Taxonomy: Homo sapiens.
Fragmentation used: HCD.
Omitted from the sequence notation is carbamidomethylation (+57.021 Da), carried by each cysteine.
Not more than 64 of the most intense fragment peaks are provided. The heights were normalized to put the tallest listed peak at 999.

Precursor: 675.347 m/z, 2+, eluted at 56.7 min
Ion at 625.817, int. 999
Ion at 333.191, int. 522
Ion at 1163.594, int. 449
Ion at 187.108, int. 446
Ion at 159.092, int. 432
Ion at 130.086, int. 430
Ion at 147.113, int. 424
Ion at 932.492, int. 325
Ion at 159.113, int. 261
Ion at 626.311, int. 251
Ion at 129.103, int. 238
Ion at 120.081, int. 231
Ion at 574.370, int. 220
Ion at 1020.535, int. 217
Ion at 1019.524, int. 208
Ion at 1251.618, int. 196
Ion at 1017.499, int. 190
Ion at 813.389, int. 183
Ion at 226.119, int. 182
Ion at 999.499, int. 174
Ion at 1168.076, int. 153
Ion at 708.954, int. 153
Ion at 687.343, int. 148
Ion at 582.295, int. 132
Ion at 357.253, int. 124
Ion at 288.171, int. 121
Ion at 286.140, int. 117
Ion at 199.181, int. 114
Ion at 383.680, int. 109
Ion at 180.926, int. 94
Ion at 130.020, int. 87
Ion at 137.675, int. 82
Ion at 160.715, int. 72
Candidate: VSGSSGWDKLWK
Confidence: secure
Elemental formula: C62H92N16O18
Calculated monoisotopic mass: 1348.6776 Da
Bond coverage: 7 of 11
Source protein: Histamine N-methyltransferase (HNMT, P50135)
Location: 173-184
Organism: Homo sapiens
Neutral mass: 1348.679 Da
Stretches of unproven order: G3-S4, G6-D8, K9-L10
Assignments:
Ion at 625.817, int. 999 [y11 2+]
Ion at 333.191, int. 522 [y2]
Ion at 1163.594, int. 449 [y10]
Ion at 187.108, int. 446 [b2]
Ion at 159.092, int. 432 [Imm-W]
Ion at 130.086, int. 430 [y1-NH3]
Ion at 147.113, int. 424 [y1]
Ion at 932.492, int. 325 [y7]
Ion at 159.113, int. 261 [a2]
Ion at 626.311, int. 251 [?]
Ion at 129.103, int. 238 [y1-H2O]
Ion at 120.081, int. 231 [?]
Ion at 574.370, int. 220 [y4]
Ion at 1020.535, int. 217 [y8 13C]
Ion at 1019.524, int. 208 [y8]
Ion at 1251.618, int. 196 [?]
Ion at 1017.499, int. 190 [b10]
Ion at 813.389, int. 183 [?]
Ion at 226.119, int. 182 [b3-H2O]
Ion at 999.499, int. 174 [b10-H2O]
Ion at 1168.076, int. 153 [?]
Ion at 708.954, int. 153 [?]
Ion at 687.343, int. 148 [?]
Ion at 582.295, int. 132 [y10 2+]
Ion at 357.253, int. 124 [?]
Ion at 288.171, int. 121 [?]
Ion at 286.140, int. 117 [?]
Ion at 199.181, int. 114 [?]
Ion at 383.680, int. 109 [?]
Ion at 180.926, int. 94 [?]
Ion at 130.020, int. 87 [?]
Ion at 137.675, int. 82 [?]
Ion at 160.715, int. 72 [?]